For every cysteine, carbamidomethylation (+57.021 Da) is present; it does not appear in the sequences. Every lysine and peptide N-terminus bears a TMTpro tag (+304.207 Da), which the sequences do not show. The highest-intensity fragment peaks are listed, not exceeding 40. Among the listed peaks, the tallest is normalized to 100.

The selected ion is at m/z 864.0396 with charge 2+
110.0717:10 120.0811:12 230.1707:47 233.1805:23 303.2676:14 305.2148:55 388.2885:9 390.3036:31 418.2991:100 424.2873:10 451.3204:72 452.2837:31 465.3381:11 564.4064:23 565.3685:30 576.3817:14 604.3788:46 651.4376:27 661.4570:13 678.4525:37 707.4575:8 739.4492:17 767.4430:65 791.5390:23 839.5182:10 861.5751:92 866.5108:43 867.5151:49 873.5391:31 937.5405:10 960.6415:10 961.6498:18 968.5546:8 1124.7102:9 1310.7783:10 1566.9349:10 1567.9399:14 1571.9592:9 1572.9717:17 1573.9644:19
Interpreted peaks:
451.3204 → y1 +K
564.4064 → y2 +L
651.4376 → y3 +S
861.5751 → y5 +PL
960.6415 → y6 +V
418.2991 → b1 +L
604.3788 → b2 +W
767.4430 → b3 +Y
866.5108 → b4 +V
390.3036 → a1
576.3817 → a2
739.4492 → a3
305.2148 → intact tag
Sequence: LWYVPLSLK 99%
Modified residues: only the fixed ones
Chemical formula: C73[13C]14H137N13[15N]4O18
Error: -1.9 ppm
Share of listed intensity explained: 55%
Backbone bonds with an ion: 7 of 8
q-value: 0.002
Protein: Cytosolic acyl coenzyme A thioester hydrolase (ACOT7, O00154)
Cleavage: one end was not made by the enzyme

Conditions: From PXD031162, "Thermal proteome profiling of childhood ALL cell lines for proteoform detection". Material from Homo sapiens was analysed. Sample conditions: material: cells; health: childhood B cell precursor acute lymphoblastic leukemia; extract: soluble protein after heat treatment; fraction: 56. Enzyme used for proteolysis: trypsin. Peptides were fragmented with HCD and the spectra were recorded on Q Exactive HF.